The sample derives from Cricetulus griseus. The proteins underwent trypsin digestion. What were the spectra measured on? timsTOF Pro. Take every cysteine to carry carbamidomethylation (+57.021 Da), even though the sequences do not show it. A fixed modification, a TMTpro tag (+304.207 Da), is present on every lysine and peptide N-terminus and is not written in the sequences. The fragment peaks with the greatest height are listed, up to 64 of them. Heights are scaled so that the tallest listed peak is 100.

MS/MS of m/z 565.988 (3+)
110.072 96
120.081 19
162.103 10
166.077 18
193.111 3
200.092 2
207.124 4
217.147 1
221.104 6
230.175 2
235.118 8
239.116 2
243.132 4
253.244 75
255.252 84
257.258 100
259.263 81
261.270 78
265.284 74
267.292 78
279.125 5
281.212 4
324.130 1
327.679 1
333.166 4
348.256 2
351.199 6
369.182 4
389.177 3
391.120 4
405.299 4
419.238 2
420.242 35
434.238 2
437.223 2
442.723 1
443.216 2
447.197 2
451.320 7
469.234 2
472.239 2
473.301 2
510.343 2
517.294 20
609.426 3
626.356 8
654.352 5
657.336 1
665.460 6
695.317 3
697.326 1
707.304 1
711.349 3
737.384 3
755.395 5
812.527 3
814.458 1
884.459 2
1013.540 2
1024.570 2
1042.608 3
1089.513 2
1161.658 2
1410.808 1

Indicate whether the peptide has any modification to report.
No, nothing to report.

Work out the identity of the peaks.
y1 +K	451.32
y3 +TL	665.46
y4 +F	812.53
y6 +TE	1042.61
b1 +D	420.24
b2 +P	517.29
b3 +H	654.35
b3++	327.68
b4 +T	755.40
b5 +E	884.46
b5++	442.72
y7-H2O	1161.66
b4-H2O	737.38
a3	626.36
immonium H	110.07
immonium F	120.08

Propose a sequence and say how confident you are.
  DPHTEFTLK (very high)

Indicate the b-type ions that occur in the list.
b1, b2, b3, b4 and b5.

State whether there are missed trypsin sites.
None were missed.